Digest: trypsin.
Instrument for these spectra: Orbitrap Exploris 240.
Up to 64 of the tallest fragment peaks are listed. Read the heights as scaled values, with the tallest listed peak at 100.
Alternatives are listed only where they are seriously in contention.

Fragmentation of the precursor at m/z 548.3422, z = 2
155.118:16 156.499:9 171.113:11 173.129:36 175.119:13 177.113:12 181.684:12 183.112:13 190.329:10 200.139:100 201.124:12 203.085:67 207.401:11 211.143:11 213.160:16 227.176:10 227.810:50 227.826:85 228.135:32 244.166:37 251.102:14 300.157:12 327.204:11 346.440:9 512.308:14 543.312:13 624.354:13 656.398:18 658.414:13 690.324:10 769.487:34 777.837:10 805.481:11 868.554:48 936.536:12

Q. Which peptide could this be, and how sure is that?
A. NIVLLADLPK
Confidence: confident

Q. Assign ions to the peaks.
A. 244.166 = y2, 543.312 = y5, 656.398 = y6, 769.487 = y7, 868.554 = y8, 228.135 = b2, 327.204 = b3, 200.139 = a2, 300.157 = internal LAD